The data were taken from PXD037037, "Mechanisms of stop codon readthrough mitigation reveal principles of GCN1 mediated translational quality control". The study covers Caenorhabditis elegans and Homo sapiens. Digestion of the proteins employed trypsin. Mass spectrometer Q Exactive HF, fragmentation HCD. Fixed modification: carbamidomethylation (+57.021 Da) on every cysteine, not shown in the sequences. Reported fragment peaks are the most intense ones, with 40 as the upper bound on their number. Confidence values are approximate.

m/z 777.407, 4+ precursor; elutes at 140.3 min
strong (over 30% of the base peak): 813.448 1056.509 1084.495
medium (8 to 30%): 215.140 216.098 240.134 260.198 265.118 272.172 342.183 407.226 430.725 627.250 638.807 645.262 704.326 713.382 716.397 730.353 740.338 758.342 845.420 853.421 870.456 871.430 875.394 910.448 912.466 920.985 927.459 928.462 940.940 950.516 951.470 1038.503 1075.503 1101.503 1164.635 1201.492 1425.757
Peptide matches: {"ESAGYHILGQPITNTVNFTLHPGAIEQAK": "strong, 90%"}
Formula: C139H216N38O43; Cleavages seen: 12 of 28; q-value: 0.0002; Protein's organism: Caenorhabditis elegans
Matched peaks:
- y(7)+, 716.40
- y(8)+, 813.45
- y(8)++, 407.23
- y(9)+, 950.52
- y(11)+, 1164.64
- y(13)+, 1425.76
- y(13)++, 713.38
- y(16)++, 870.46
- y(17)++, 920.99
- b(6)+, 645.26
- b(7)+, 758.34
- b(8)+, 871.43
- b(9)+, 928.46
- b(10)+, 1056.51
- y(17)-NH3++, 912.47
- b(6)-H2O+, 627.25
- b(7)-H2O+, 740.34
- b(8)-H2O+, 853.42
- b(9)-H2O+, 910.45
- b(10)-H2O+, 1038.50
- a(7)+, 730.35
- int. IT, 215.14
- int. TN, 216.10